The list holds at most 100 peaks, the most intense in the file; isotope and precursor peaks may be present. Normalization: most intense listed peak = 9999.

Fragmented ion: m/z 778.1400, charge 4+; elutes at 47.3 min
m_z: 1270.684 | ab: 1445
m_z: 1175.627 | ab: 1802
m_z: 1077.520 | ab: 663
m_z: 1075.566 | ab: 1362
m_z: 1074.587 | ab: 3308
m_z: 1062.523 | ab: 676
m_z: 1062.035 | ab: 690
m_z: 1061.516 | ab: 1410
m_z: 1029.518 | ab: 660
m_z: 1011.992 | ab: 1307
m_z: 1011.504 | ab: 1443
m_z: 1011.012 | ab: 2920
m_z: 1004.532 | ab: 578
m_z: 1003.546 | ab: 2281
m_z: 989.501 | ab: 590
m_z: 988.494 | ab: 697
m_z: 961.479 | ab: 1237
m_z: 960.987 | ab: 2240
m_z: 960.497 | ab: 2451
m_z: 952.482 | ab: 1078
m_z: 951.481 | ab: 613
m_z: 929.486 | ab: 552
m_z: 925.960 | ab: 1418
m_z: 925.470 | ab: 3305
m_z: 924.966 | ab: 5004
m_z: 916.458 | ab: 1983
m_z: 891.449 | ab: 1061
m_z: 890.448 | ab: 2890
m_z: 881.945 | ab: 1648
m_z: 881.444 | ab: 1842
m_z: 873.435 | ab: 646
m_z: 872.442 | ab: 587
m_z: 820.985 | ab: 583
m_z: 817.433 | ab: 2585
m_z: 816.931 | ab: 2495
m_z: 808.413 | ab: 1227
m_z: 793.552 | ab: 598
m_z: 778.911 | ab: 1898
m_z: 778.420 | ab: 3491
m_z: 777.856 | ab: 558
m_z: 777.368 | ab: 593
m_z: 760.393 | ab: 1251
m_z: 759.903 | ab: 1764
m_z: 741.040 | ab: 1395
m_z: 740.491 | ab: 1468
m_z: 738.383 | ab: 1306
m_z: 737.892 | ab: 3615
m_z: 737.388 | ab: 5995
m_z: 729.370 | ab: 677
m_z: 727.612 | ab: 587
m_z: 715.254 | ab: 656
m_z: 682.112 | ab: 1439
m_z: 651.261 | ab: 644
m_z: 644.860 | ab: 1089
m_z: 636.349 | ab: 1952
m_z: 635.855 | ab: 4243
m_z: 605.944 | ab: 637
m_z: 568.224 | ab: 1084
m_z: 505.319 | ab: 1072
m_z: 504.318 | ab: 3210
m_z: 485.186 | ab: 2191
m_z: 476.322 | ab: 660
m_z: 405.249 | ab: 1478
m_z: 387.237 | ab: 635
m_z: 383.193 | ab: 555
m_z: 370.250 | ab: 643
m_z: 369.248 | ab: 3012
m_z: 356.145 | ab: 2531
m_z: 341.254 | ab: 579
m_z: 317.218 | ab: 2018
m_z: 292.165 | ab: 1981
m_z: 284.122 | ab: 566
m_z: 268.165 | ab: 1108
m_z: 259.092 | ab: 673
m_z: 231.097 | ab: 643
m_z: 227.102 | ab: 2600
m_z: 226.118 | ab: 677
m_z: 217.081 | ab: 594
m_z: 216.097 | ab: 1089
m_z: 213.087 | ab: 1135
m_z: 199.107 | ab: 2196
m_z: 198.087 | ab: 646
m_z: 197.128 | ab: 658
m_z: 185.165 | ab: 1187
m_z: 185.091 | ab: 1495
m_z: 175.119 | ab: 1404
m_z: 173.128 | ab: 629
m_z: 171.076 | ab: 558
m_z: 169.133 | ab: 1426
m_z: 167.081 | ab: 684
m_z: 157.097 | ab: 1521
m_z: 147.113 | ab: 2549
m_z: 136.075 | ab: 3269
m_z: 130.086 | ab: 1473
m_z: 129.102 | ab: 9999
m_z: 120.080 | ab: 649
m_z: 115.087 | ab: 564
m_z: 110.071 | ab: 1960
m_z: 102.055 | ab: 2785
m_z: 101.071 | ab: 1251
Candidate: YKLVPEEETTASENTEITSERQKEGIK
Certainty: probable
Molecular formula: C132H217N35O51
Monoisotopic mass: 3108.5463 Da
Precursor mass error: -4.9 ppm
Backbone bonds with an ion: 15 of 26
Organism: Homo sapiens
Order not shown by the fragments: Y1-K2, P5-E8, T15-E16, S19-E24, G25-I26
Peak annotations:
mz,ion
129.102,y1-H2O
924.966,y16++
635.855,y11-H2O++
1074.587,y9
925.470,y16++ isotope
136.075,Imm-Y
504.318,b4
1011.012,y18++
102.055,Imm-E
817.433,y14++ isotope
147.113,y1
356.145,int. PEE
816.931,y14++
960.497,y17++
485.186,int. PEEE
317.218,y3
916.458,y16-NH3++
292.165,b2
881.444,y15++
1175.627,y10
759.903,y13++
881.945,y15++ isotope
405.249,b3
130.086,y1-NH3
1270.684,y11-H2O
1061.516,y19++
101.071,Imm-Q
808.413,y14-NH3++
644.860,y11++
505.319,b4 isotope
988.494,b8
476.322,a4
387.237,b3-H2O
951.481,y17-H2O++
989.501,b8 isotope
872.442,y15-H2O++
341.254,int. KLV

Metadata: The sample material stems from Homo sapiens. Conditions of this sample: material: peripheral blood mononuclear cells; treatment: untreated control; extract: nuclear proteins; method: Q Exactive LC-MS/MS. Protease used: trypsin. For these spectra the fragmentation method was HCD.